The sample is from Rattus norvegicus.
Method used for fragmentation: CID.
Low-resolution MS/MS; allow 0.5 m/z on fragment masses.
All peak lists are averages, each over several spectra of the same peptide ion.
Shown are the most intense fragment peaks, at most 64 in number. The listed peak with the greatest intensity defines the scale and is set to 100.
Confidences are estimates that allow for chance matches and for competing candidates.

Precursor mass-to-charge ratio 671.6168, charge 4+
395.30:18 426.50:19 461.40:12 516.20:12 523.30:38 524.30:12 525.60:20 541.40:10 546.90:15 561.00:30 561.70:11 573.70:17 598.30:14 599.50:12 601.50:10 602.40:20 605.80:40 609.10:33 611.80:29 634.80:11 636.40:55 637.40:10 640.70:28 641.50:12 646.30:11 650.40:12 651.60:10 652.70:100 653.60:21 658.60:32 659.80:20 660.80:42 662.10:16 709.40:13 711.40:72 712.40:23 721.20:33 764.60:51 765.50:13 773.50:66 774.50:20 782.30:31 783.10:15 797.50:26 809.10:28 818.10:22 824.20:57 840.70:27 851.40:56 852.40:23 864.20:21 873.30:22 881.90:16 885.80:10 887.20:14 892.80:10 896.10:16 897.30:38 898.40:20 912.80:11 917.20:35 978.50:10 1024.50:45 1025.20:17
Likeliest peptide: LKEVAGIPLQAPTVDNWSQIQTFK, 99%
Calculated monoisotopic mass: 2682.4381 Da | Share of listed intensity explained: 42% | Bond coverage: 13 of 23 | Species: Rattus norvegicus | Stretches of unproven order: L1-A5, P8-L9, P12-V14, D15-N16, T22-K24
Assigned peaks: 395.30 y3, 461.40 b9²⁺, 523.30 y4, 524.30 y4 13C, 525.60 b10²⁺, 541.40 b5, 561.00 b11²⁺, 598.30 b6, 636.40 y5, 637.40 y5 13C, 709.40 b14²⁺, 711.40 b7, 712.40 b7 13C, 764.60 y6, 765.50 y6 13C, 782.30 y13²⁺, 818.10 y14²⁺, 824.20 b16²⁺, 851.40 y7, 852.40 y7 13C, 881.90 y15²⁺, 917.20 b17²⁺, 1024.50 b19²⁺